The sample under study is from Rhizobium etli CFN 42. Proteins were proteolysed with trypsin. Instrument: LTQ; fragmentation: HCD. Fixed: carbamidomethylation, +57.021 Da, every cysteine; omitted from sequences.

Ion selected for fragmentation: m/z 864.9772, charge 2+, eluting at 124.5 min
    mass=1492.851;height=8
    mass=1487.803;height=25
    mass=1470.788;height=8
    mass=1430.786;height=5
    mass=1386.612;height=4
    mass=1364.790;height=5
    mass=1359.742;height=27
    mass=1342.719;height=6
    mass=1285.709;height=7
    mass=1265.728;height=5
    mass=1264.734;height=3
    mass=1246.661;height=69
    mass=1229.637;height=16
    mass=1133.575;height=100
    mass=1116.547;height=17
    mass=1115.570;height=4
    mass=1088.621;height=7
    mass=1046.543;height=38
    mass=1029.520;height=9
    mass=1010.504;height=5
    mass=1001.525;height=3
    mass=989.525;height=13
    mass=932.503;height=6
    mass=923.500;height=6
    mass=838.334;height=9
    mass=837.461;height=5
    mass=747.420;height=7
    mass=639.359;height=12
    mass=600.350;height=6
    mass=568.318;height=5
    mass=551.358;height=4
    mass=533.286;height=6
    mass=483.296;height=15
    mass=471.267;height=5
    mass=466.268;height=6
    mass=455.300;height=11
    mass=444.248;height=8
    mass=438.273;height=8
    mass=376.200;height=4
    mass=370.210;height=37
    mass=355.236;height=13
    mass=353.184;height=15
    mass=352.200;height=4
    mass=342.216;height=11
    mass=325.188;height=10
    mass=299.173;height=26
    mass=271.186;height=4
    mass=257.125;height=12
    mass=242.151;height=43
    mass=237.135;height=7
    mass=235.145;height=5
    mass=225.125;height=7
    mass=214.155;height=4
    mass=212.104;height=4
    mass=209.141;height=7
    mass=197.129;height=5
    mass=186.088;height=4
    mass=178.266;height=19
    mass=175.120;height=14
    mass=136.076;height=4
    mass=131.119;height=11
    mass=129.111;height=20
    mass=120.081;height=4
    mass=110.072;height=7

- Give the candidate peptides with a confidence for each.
  LQGAIISGGGQFRPTLN
Conf.: confident, 99%

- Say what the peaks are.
  444.248 is y4, 600.350 is y5, 747.420 is y6, 932.503 is y8, 989.525 is y9, 1046.543 is y10, 1133.575 is y11, 1246.661 is y12, 1359.742 is y13, 1430.786 is y14, 1487.803 is y15, 242.151 is b2, 299.173 is b3, 370.210 is b4, 483.296 is b5, 1285.709 is b13, 1029.520 is y10-17, 1115.570 is y11-18, 1116.547 is y11-17, 1229.637 is y12-17, 1342.719 is y13-17, 1470.788 is y15-17, 225.125 is b2-17, 352.200 is b4-18, 353.184 is b4-17, 466.268 is b5-17, 214.155 is a2, 342.216 is a4, 455.300 is a5, 186.088 is internal QG, 257.125 is internal QGA, 355.236 is internal GAII, 120.081 is Imm-F

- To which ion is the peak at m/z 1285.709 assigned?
  m/z 1285.709, ion b13, the first 13 residues (LQGAIISGGGQFR), charge 1+.

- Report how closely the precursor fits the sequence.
  The computed m/z is 864.9732; the error is therefore +4.6 ppm.

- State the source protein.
  Protease protein (sohB, Q2KBU6), residues 25 to 41.